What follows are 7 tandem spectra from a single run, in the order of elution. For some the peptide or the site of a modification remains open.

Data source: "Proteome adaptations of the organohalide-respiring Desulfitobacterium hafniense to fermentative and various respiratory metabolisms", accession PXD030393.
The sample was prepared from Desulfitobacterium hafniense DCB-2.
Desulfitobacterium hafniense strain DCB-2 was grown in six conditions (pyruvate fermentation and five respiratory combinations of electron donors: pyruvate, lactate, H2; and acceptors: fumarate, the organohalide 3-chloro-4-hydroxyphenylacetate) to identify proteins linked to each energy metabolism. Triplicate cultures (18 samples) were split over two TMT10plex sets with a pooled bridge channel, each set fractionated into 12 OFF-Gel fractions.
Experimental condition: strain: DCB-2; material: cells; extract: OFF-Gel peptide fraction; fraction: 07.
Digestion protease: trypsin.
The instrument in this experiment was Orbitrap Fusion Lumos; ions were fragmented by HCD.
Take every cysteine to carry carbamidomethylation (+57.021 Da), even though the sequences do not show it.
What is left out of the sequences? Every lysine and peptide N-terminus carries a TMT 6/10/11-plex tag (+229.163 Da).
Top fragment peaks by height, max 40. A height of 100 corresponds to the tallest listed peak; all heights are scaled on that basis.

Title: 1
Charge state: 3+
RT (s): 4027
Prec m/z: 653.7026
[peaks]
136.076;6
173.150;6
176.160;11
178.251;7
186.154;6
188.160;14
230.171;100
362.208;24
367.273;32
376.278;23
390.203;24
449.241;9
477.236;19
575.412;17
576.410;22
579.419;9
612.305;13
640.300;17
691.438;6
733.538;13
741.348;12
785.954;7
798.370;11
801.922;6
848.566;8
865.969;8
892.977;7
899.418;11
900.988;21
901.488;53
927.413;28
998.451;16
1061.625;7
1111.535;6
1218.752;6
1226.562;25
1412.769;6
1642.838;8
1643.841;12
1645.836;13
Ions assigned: y1 (376.278) | y2 (733.538) | y2(2+) (367.273) | y3 (848.566) | y7 (1218.752) | b1 (390.203) | b2 (477.236) | b3 (640.300) | b4 (741.348) | b5 (798.370) | b6 (927.413) | b7 (998.451) | b8 (1111.535) | b9 (1226.562) | a1 (362.208) | a2 (449.241) | a3 (612.305) | a6 (899.418) | immonium Y (136.076) | whole tag (230.171)
Best match: CSYTGEALDKK
Confidence in the match: 99%
Precursor mass error: +5.5 ppm | Source protein: Glutamine synthetase catalytic region (Dhaf_1327, B8G265) | Species: Desulfitobacterium hafniense | Peptide ends: one end was not made by the enzyme

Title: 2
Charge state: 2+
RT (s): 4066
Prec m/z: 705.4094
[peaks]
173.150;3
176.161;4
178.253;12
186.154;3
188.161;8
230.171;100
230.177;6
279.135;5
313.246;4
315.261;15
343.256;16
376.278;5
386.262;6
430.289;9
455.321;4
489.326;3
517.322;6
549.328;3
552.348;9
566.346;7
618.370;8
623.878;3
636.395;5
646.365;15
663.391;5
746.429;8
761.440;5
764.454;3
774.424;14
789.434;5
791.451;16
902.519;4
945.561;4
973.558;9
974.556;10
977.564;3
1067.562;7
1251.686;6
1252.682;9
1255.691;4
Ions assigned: y2 (279.135) | y3 (636.395) | y4 (764.454) | y7 (1067.562) | b1 (343.256) | b2 (430.289) | b3 (517.322) | b4 (646.365) | b5 (774.424) | b6(2+) (566.346) | a1 (315.261) | a3 (489.326) | a4 (618.370) | a5 (746.429) | whole tag (230.171)
Best match: ISSEQKPY
Confidence in the match: 99%
Precursor mass error: +5.3 ppm | Source protein: tryptophan synthase (Dhaf_0861, B8FX38) | Species: Desulfitobacterium hafniense | Peptide ends: one end was not made by the enzyme

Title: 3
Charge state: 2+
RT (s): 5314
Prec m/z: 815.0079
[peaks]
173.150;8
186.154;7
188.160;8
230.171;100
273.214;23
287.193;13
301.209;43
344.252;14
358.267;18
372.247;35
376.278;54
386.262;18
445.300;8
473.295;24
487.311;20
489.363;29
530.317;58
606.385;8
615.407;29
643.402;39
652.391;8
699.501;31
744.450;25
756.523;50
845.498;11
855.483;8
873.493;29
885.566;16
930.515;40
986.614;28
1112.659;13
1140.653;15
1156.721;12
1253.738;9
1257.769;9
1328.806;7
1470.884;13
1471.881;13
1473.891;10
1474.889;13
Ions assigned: y1 (376.278) | y2 (489.363) | y4 (699.501) | y5 (756.523) | y6 (885.566) | y7 (986.614) | y9 (1156.721) | y10 (1257.769) | y11 (1328.806) | b1 (301.209) | b2 (372.247) | b3 (473.295) | b4 (530.317) | b5 (643.402) | b6 (744.450) | b7 (873.493) | b8 (930.515) | b10 (1140.653) | b11 (1253.738) | y1-H2O (358.267) | b7-H2O (855.483) | a1 (273.214) | a2 (344.252) | a3 (445.300) | a5 (615.407) | a7 (845.498) | a10 (1112.659) | whole tag (230.171)
Best match: AATGITEGPLLK
Confidence in the match: 99%
Precursor mass error: +6.0 ppm | Source protein: Fructose-1,6-bisphosphatase (Dhaf_4837, B8FZ80) | Species: Desulfitobacterium hafniense | Peptide ends: one end was not made by the enzyme

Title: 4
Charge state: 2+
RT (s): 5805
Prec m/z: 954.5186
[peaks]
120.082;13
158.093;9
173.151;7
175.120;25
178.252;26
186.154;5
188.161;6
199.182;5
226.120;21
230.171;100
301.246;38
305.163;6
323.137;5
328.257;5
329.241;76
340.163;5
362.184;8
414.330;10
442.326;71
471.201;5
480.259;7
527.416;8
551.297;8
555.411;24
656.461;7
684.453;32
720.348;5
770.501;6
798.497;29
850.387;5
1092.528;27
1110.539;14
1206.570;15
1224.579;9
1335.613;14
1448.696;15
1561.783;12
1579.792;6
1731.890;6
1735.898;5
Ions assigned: y1 (175.120) | y4 (480.259) | y5 (551.297) | y10 (1110.539) | y11 (1224.579) | y14 (1579.792) | b1 (329.241) | b2 (442.326) | b3 (555.411) | b4 (684.453) | b5 (798.497) | y1-NH3 (158.093) | y2-NH3 (305.163) | y3-NH3 (362.184) | y10-H2O (1092.528) | y11-H2O (1206.570) | y12-H2O (1335.613) | y13-H2O (1448.696) | y14-H2O (1561.783) | a1 (301.246) | a2 (414.330) | a3 (527.416) | a4 (656.461) | a5 (770.501) | immonium F (120.082) | whole tag (230.171)
Best match: VLIENP[Oxidation]QFGNATGFR
Confidence in the match: 65%
Competing matches: none of these (35%)

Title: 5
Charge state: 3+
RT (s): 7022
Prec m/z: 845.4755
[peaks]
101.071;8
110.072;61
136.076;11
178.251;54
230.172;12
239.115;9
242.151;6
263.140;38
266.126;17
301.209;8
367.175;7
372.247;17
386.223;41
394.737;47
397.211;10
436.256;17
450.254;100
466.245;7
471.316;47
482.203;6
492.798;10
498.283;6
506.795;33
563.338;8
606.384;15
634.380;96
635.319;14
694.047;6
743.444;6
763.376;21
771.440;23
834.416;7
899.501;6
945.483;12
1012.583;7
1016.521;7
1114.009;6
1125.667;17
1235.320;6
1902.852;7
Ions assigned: y2 (263.140) | b1 (301.209) | b2 (372.247) | b3 (471.316) | b4 (634.380) | b5 (771.440) | b5(2+) (386.223) | b6 (899.501) | b6(2+) (450.254) | b7 (1012.583) | b7(2+) (506.795) | b8 (1125.667) | b8(2+) (563.338) | b7-NH3(2+) (498.283) | a4 (606.384) | a5 (743.444) | int. TH (239.115) | int. QL (242.151) | int. HQ (266.126) | int. THQ (367.175) | int. PLAD (397.211) | int. THQV (466.245) | int. DTHQ (482.203) | int. PLADTH (635.319) | immonium Q (101.071) | immonium H (110.072) | immonium Y (136.076) | whole tag (230.172)
Best match: AAVYHQLLAPLADTHQVTLPF
Confidence in the match: 90%
Precursor mass error: +5.9 ppm | Source protein: Glutamine--scyllo-inositol transaminase (Dhaf_4493, B8FWJ6) | Species: Desulfitobacterium hafniense | Peptide ends: one end was not made by the enzyme

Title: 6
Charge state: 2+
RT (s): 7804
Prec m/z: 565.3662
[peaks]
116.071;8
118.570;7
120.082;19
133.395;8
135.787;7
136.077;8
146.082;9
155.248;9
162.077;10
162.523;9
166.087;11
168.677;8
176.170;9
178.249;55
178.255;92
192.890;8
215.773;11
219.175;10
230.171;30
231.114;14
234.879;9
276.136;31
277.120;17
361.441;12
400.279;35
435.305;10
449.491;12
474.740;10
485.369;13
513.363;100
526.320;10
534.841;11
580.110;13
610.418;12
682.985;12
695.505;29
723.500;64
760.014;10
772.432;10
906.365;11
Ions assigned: y1 (166.087) | b2 (400.279) | b3 (513.363) | b4 (610.418) | b5 (723.500) | y2-H2O (276.136) | y2-NH3 (277.120) | a3 (485.369) | a5 (695.505) | immonium F (120.082) | whole tag (230.171)
Best match: LGIPLIQF
Confidence in the match: 98%
Precursor mass error: +6.1 ppm | Source protein: ATP:corrinoid adenosyltransferase BtuR/CobO/CobP (Dhaf_1307, B8G245) | Species: Desulfitobacterium hafniense | Peptide ends: one end was not made by the enzyme

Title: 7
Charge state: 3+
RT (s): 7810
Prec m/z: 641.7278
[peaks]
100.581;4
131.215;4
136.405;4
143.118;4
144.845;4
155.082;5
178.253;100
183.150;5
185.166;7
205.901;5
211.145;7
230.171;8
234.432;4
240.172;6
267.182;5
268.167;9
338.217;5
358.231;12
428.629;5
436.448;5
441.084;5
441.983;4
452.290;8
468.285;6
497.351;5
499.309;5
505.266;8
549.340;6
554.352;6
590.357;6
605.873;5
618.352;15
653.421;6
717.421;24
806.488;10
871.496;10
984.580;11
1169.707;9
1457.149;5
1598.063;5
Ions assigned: b1 (358.231) | b2 (505.266) | b3 (618.352) | b4 (717.421) | b6 (871.496) | b7 (984.580) | b3-CH4SO (554.352) | b4-CH4SO (653.421) | a3 (590.357) | int. PGL (268.167) | int. PGLLA (452.290) | whole tag (230.171)
Best match: QM[Oxidation]IVPGLLAIGSPILVG
Confidence in the match: 80%
Competing matches: none of these (20%)